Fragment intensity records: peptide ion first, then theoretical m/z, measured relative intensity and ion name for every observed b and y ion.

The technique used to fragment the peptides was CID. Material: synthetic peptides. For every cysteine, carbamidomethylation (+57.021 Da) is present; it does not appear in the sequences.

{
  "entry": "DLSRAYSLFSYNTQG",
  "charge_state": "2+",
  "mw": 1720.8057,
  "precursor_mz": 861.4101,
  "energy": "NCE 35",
  "mass_to_charge": [1053.536, 906.468, 816.352, 823.894, 1303.632, 669.284, 706.352, 759.865, 1140.568, 1016.468, 1417.675, 793.384, 1518.722, 419.188, 652.320, 929.436, 582.252, 305.146, 543.289, 709.341, 1179.532, 1250.569, 472.251, 747.355, 703.839, 803.897, 397.196, 570.788],
  "relInt": [100, 58, 52, 51, 46, 35, 28, 27, 25, 19, 17, 16, 16, 11, 11, 10, 7, 5, 5, 5, 4, 4, 3, 3, 2, 2, 1, 1],
  "label": ["b9", "b8", "y7", "b14++", "b11", "y6", "b6", "b13++", "b10", "y9", "b12", "b7", "b13", "y4", "b11++", "y8", "y5", "y3", "b5", "b12++", "y10", "y11", "b4", "y13++", "y12++", "y14++", "b7++", "b10++"]
}

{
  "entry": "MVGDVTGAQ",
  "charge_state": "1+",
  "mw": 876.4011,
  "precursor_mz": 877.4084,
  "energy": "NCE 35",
  "mass_to_charge": [731.339, 376.183, 603.281, 660.302, 647.299, 502.233, 403.165, 475.251, 590.278, 746.368],
  "relInt": [100, 21, 18, 16, 15, 8, 5, 5, 3, 2],
  "label": ["b8", "y4", "b6", "b7", "y7", "b5", "b4", "y5", "y6", "y8"]
}

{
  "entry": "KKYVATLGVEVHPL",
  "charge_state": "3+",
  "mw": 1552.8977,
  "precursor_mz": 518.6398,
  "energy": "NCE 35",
  "mass_to_charge": [750.414, 594.325, 402.753, 480.797, 649.361, 693.393, 465.282, 663.382, 432.253, 545.319, 691.414, 431.263, 590.366, 229.155, 347.200, 711.909, 366.214, 804.498, 863.499, 375.711, 482.777, 713.409, 861.519, 346.211],
  "relInt": [100, 83, 62, 55, 53, 31, 29, 29, 26, 22, 22, 19, 17, 16, 16, 14, 12, 12, 9, 7, 7, 7, 7, 5],
  "label": ["y7", "y5", "b7++", "b9++", "y12++", "y6", "y4", "b12++", "y8++", "b10++", "b6", "b8++", "b5", "y2", "y6++", "b13++", "y3", "b7", "y8", "y7++", "y9++", "y13++", "b8", "b6++"]
}

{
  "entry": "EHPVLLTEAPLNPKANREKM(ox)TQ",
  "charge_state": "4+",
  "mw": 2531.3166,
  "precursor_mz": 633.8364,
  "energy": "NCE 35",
  "mass_to_charge": [756.079, 771.906, 514.940, 538.619, 807.425, 871.946, 922.441, 615.316, 653.011, 690.705, 1035.554, 267.109, 576.314, 581.633, 609.817, 666.838, 808.398, 979.012, 689.398, 723.380, 444.894, 495.766, 919.488, 990.525, 460.248, 790.446, 862.970, 395.159, 575.649],
  "relInt": [100, 67, 22, 20, 16, 15, 14, 12, 8, 7, 7, 6, 5, 5, 5, 5, 5, 5, 4, 4, 3, 3, 3, 3, 2, 2, 2, 1, 1],
  "label": ["y20+++", "y13++", "y13+++", "y14+++", "y14++", "y15++", "y7", "y16+++", "y17+++", "y18+++", "y18++", "b2", "b5", "y15+++", "y10++", "y11++", "y6", "y17++", "b6", "y12++", "y11+++", "b9++", "b8", "b9", "b8++", "b7", "b16++", "y3", "b16+++"]
}

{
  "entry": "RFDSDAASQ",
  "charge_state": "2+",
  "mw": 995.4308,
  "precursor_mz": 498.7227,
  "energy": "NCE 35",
  "mass_to_charge": [763.337, 850.369, 234.108, 692.300, 147.076, 425.688, 305.146, 693.269, 382.172, 621.263, 491.210, 376.183, 419.204, 506.236],
  "relInt": [100, 85, 42, 21, 12, 11, 9, 9, 8, 8, 5, 3, 3, 2],
  "label": ["b7", "b8", "y2", "b6", "y1", "b8++", "y3", "y7", "b7++", "b5", "y5", "y4", "b3", "b4"]
}

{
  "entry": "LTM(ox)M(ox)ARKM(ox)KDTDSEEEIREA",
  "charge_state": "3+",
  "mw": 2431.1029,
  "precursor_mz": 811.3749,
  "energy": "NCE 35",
  "mass_to_charge": [962.443, 736.348, 488.283, 972.921, 1178.517, 627.804, 746.368, 784.841, 506.243, 908.400, 1077.469, 1293.544, 570.290, 617.325, 779.357, 843.878],
  "relInt": [100, 75, 62, 50, 50, 38, 38, 38, 25, 25, 25, 25, 12, 12, 12, 12],
  "label": ["y8", "b6", "y4", "b16++", "y10", "b10++", "y6", "y13++", "b8++", "b15++", "y9", "y11", "b9++", "y5", "b13++", "b14++"]
}

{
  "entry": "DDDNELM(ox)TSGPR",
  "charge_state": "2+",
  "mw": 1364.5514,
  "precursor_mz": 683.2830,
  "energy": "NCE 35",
  "mass_to_charge": [517.273, 777.392, 664.308, 329.193, 589.174, 416.225, 849.293, 1020.478, 1037.373, 568.256, 906.435, 702.258, 272.172, 950.341, 1094.394, 460.131, 510.743, 625.770, 346.088, 231.061, 1191.447, 1135.505, 453.721],
  "relInt": [100, 96, 83, 76, 54, 41, 39, 37, 37, 28, 28, 24, 17, 16, 13, 10, 9, 8, 7, 4, 4, 3, 2],
  "label": ["y5", "y7", "y6", "y3", "b5", "y4", "b7", "y9", "b9", "y10++", "y8", "b6", "y2", "b8", "b10", "b4", "y9++", "y11++", "b3", "b2", "b11", "y10", "y8++"]
}

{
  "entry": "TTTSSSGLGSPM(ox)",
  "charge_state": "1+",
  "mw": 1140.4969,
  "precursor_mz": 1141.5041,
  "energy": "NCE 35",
  "mass_to_charge": [879.405, 735.352, 751.329, 664.297, 838.361, 939.409, 792.373, 976.458, 350.138, 577.265],
  "relInt": [100, 16, 12, 11, 9, 9, 7, 7, 4, 4],
  "label": ["b10", "b8", "y8", "y7", "y9", "y10", "b9", "b11", "y3", "y6"]
}

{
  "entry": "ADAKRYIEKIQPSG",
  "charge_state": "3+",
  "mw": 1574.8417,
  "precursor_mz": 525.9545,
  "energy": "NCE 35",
  "mass_to_charge": [658.870, 501.267, 695.396, 260.124, 659.878, 409.730, 594.840, 595.830, 758.404, 517.779, 629.362, 752.910, 187.071, 474.251, 538.298, 750.912, 707.396, 818.452],
  "relInt": [100, 71, 48, 33, 33, 14, 14, 10, 10, 7, 7, 7, 5, 5, 5, 5, 2, 2],
  "label": ["b11++", "y5", "y12++", "y3", "y11++", "b7++", "b10++", "y10++", "y7", "y9++", "y6", "y13++", "b2", "b8++", "b9++", "b13++", "b12++", "b7"]
}

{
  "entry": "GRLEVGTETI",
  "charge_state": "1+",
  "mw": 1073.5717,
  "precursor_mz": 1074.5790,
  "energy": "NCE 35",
  "mass_to_charge": [842.437, 456.257, 943.484, 555.325, 713.394, 612.346, 520.261, 619.330, 327.214, 1017.557],
  "relInt": [100, 30, 28, 9, 9, 7, 5, 5, 2, 2],
  "label": ["b8", "b4", "b9", "b5", "b7", "b6", "y5", "y6", "b3", "y9"]
}

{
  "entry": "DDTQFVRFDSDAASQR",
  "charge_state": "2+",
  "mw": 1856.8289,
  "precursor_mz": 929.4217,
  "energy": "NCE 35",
  "mass_to_charge": [814.395, 532.284, 1326.560, 871.908, 734.343, 1124.501, 996.438, 862.405, 1211.533, 849.370, 1009.474, 1468.634, 1683.724, 607.236, 699.842, 1397.597],
  "relInt": [100, 33, 28, 26, 24, 21, 5, 4, 4, 3, 3, 2, 2, 1, 1, 1],
  "label": ["y14++", "y5", "b11", "y15++", "y7", "b9", "y9", "b7", "b10", "y8", "b8", "b13", "b15", "b5", "y12++", "b12"]
}

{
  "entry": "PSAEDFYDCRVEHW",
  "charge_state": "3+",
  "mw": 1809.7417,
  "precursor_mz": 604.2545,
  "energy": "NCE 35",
  "mass_to_charge": [857.352, 813.836, 443.703, 803.833, 925.357, 656.282, 713.796, 735.304, 342.156, 500.199, 778.317, 501.217, 205.097, 647.267, 886.399, 385.172, 670.782, 185.092, 582.748, 726.368, 256.129, 471.199, 570.267, 621.248, 810.330, 1001.426, 1085.388, 1164.489],
  "relInt": [100, 99, 67, 65, 22, 20, 20, 14, 12, 12, 12, 6, 5, 5, 5, 4, 4, 3, 3, 3, 2, 2, 2, 2, 2, 2, 1, 1],
  "label": ["y13++", "y12++", "y6++", "b13++", "b8", "y9++", "y10++", "b12++", "y2", "b5", "y11++", "y7++", "y1", "b6", "y6", "b4", "b11++", "b2", "y8++", "y5", "b3", "y3", "y4", "b10++", "b7", "y7", "b9", "y8"]
}

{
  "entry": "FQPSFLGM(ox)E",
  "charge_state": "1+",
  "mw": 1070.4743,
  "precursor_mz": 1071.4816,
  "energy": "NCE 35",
  "mass_to_charge": [796.355, 924.413, 720.372, 612.270, 777.393, 465.201, 607.287],
  "relInt": [100, 10, 9, 4, 3, 2, 2],
  "label": ["y7", "y8", "b6", "y5", "b7", "y4", "b5"]
}

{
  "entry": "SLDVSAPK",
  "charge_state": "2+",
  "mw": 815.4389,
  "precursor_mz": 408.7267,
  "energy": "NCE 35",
  "mass_to_charge": [616.330, 201.123, 316.150, 402.235, 501.303, 244.166, 502.251, 315.203, 573.288, 201.621, 365.211, 415.219],
  "relInt": [100, 29, 10, 10, 9, 5, 4, 3, 3, 2, 1, 1],
  "label": ["y6", "b2", "b3", "y4", "y5", "y2", "b5", "y3", "b6", "y4++", "y7++", "b4"]
}